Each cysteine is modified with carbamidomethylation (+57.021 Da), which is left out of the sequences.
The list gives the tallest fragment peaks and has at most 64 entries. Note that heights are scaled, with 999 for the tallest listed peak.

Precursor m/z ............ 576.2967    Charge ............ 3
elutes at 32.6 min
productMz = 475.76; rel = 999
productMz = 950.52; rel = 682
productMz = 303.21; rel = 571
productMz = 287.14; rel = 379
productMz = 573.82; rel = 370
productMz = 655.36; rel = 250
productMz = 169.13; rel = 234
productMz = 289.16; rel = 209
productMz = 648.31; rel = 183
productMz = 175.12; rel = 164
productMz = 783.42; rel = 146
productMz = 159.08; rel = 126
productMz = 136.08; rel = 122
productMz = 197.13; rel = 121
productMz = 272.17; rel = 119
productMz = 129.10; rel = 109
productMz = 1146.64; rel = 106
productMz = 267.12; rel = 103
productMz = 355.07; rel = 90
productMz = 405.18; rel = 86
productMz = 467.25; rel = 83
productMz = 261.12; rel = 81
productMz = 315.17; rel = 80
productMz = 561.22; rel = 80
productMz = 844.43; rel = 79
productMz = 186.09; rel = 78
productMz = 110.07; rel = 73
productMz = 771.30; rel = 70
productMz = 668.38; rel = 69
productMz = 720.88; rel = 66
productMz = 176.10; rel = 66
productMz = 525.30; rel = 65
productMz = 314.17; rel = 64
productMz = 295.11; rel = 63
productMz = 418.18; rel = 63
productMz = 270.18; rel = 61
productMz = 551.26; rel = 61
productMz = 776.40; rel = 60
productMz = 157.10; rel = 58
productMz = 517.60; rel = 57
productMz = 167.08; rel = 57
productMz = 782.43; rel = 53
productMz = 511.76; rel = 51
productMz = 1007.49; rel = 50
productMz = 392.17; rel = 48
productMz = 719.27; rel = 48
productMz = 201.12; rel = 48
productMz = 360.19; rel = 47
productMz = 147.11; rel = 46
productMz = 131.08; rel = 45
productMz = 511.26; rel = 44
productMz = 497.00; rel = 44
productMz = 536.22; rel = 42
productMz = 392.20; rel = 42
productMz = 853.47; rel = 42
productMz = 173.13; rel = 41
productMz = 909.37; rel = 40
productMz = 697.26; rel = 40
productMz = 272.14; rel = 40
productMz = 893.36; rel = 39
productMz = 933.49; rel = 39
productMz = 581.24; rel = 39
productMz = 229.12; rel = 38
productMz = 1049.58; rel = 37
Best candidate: TGQMYPVPANHLDKR - high
Mods: none
Mass error: +3.6 ppm
Share of listed intensity explained: 72%
Source protein: DNA replication ATP-dependent helicase/nuclease DNA2 (DNA2, P51530)
Location: 338-352
What each peak is:
175.12	y1
303.21	y2
668.38	y5
782.43	y6
853.47	y7
950.52	y8
475.76	y8^2+
1049.58	y9
525.30	y9^2+
1146.64	y10
573.82	y10^2+
655.36	y11^2+
720.88	y12^2+
159.08	b2
287.14	b3
418.18	b4
581.24	b5
933.49	y8-NH3
467.25	y8-NH3^2+
131.08	a2
169.13	PV-CO internal
186.09	GQ internal
197.13	PV internal
201.12	LD-CO internal
229.12	LD internal
261.12	YP internal
267.12	MY-CO internal
295.11	MY internal
360.19	YPV internal
392.17	MYP internal
648.31	PANHLD internal
110.07	imm(H)
136.08	imm(Y)

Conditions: In terms of species, the sample is from Homo sapiens. Proteins were digested with trypsin. Fragmentation method: HCD.